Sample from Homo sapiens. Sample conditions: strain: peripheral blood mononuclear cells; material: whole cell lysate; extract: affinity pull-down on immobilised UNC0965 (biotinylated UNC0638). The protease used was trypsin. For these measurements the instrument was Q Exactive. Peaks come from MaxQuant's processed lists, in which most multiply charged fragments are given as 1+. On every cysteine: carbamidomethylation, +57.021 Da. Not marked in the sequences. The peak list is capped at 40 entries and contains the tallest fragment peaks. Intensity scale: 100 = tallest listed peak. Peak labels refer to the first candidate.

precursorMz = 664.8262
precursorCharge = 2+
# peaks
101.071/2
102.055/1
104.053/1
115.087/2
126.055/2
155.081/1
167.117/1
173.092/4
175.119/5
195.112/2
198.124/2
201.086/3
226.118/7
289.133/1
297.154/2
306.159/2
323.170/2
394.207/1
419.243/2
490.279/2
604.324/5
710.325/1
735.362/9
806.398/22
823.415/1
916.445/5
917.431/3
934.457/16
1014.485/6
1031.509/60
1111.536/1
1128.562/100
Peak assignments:
175.119: y1
306.159: y2
419.243: y3
490.279: y4
604.324: y5
735.362: y6
806.398: y7
934.457: y8
1031.509: y9
1128.562: y10
201.086: b2
289.133: y2-17
917.431: y8-17
1014.485: y9-17
1111.536: y10-17
173.092: a2
167.117: int(PP-28)
195.112: int(PP)
198.124: int(PQ-28)
226.118: int(PQ)
297.154: int(PQA)
323.170: int(PPQ)
394.207: int(PPQA)
101.071: imm Q
102.055: imm E
104.053: imm M
Match: AEPPQAMNALMR - 99%
Elemental formula: C55H93N17O17S2 | Protein's organism: Homo sapiens | Neutral mass: 1327.638 Da